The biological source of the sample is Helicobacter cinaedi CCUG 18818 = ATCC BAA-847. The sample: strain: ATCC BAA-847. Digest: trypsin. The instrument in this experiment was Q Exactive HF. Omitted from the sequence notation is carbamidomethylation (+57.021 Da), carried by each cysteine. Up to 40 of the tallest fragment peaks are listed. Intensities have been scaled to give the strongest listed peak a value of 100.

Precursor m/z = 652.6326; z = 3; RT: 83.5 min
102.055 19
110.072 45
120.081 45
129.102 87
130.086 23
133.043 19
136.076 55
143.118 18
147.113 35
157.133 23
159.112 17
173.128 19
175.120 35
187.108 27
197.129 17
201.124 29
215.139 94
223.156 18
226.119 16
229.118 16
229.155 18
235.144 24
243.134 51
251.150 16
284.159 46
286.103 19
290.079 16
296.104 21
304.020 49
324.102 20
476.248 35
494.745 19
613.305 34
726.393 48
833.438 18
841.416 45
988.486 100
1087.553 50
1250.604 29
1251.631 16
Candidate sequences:
* LESSECYVFDLHTAER (0.99)
Formula: C84H126N22O30S; Theoretical neutral mass: 1954.8731 Da; Precursor mass error: +1.5 ppm; Matched intensity: 64%; Bond coverage: 9 of 15; Taxon: Helicobacter cinaedi; Precursor neutral mass: 1954.876 Da; Order not shown by the fragments: L1-E2, S3-C6, T13-E15
Ions assigned: 988.486 = y8 | 215.139 = a2 | 136.076 = Imm-Y | 243.134 = b2 | 1087.553 = y9 | 726.393 = y6 | 120.081 = Imm-F | 110.072 = Imm-H | 841.416 = y7 | 175.120 = y1 | 476.248 = y4 | 613.305 = y5 | 201.124 = internal-DL-CO | 1250.604 = y10 | 296.104 = internal-CY-CO | 324.102 = internal-CY | 102.055 = Imm-E | 494.745 = y8++ | 133.043 = Imm-C(cam) | 223.156 = internal-LH-CO | 290.079 = internal-EC | 229.118 = internal-DL | 251.150 = internal-LH